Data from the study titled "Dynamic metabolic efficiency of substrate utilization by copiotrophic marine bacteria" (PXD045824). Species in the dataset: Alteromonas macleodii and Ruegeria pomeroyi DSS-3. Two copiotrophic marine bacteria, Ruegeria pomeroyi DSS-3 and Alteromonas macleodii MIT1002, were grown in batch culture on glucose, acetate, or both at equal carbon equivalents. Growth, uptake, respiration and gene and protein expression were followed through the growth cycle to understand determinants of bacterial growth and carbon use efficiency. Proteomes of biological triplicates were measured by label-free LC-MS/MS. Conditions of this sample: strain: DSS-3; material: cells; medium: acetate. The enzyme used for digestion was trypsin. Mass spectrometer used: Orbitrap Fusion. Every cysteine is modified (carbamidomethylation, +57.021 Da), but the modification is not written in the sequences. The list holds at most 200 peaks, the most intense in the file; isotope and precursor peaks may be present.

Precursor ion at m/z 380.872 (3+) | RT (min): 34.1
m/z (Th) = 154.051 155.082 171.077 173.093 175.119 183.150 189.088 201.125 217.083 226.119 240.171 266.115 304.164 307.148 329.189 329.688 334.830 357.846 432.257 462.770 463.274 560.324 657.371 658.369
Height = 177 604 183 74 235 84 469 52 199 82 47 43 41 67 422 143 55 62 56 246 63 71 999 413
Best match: SEGPIPQKER (0.99)
Modified residues: none
Calculated mass: 1139.5935 Da
Share of listed intensity explained: 83%
Cleavages seen: 6 of 9
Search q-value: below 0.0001
Protein match: CTP synthase (pyrG, Q5LTV0)
Position in protein: 211-220
Measured neutral mass: 1139.594 Da
Residues the ladder does not order: S1-E2, G3-I5
Annotation: 175.12 is y1+, 304.16 is y2+, 432.26 is y3+, 560.32 is y4+, 657.37 is y5+, 329.19 is y5++, 462.77 is y8++, 217.08 is b2+, 189.09 is a2+, 155.08 is GP internal, 226.12 is PQ internal, 329.69 is y5++ iso1, 463.27 is y8++ iso1, 658.37 is y5+ iso1